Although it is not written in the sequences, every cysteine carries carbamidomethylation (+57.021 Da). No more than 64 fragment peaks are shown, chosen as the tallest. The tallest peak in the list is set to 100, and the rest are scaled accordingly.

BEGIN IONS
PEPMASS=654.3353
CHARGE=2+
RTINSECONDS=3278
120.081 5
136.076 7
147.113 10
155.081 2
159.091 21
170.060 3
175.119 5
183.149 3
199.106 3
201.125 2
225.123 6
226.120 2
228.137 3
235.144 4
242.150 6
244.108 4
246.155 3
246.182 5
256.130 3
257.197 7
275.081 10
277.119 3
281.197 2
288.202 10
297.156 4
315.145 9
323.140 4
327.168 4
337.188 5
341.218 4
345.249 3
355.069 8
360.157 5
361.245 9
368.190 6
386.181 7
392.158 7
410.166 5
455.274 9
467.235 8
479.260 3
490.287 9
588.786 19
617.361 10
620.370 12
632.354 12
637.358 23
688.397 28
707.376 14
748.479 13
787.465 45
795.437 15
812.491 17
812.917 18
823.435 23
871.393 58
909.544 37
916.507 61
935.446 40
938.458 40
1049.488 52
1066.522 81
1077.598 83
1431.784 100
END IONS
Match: LQQDWFETIK
Posterior probability: 0.99
Share of listed intensity explained: 29%; Bonds covered: 7 of 9; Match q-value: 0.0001; Source protein: Uncharacterized protein (CHLRE_06g278800v5, A8J1X1); Protein positions: 210-219; Protein's organism: Chlamydomonas reinhardtii; Measured neutral mass: 1306.656 Da
Identified fragments: imm(F) at 120.08; y1 at 147.11; imm(W) at 159.09; b2-NH3 at 225.12; b2 at 242.15; y3 at 361.25; y4 at 490.29; y9-H2O(2+) at 588.79; y5 at 637.36; y6 at 823.44; y7 at 938.46; y8-NH3 at 1049.49; y8 at 1066.52

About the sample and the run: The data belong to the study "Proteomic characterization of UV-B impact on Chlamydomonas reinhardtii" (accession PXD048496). Sample: Chlamydomonas reinhardtii. Proteins were digested with trypsin. Acquisition was done on Q Exactive HF.